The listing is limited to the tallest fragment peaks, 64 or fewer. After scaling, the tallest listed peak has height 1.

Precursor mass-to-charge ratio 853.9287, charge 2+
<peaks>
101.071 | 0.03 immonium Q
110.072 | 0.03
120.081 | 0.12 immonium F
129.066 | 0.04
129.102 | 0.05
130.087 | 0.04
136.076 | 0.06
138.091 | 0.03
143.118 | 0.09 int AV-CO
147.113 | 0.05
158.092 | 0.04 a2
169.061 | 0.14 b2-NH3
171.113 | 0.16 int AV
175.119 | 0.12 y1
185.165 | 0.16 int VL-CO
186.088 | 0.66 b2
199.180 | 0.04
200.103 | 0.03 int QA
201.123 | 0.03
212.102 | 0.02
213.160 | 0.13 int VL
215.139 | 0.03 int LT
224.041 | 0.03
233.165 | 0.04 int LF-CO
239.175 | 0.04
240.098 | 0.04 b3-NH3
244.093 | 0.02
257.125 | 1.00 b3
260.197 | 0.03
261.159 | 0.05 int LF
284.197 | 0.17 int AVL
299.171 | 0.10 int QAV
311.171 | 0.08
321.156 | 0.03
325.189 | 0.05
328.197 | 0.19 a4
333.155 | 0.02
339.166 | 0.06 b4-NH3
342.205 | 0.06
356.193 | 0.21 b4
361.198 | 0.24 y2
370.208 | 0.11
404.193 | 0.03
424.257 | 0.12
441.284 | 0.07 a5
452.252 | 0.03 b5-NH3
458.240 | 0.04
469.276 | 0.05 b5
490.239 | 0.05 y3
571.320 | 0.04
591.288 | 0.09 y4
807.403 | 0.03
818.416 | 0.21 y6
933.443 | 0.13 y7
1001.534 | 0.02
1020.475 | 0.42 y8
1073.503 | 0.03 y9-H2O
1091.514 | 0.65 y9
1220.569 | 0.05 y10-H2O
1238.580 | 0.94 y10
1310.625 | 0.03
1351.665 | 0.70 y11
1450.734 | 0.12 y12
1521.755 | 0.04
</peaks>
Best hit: GQAVLFASDNLTEWR, 99%
Modifications: none
Chemical formula: C76H115N21O24
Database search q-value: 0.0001
Protein match: Sucrose-6-phosphate hydrolase (sacA, P07819)
Protein positions: 185-199
Taxon: Bacillus subtilis
Precursor neutral mass: 1705.843 Da

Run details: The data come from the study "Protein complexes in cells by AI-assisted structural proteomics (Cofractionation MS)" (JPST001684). The sample derives from Bacillus subtilis subsp. subtilis str. 168. The sample: strain: 168. The digest was prepared with trypsin. What were the spectra measured on? Q Exactive.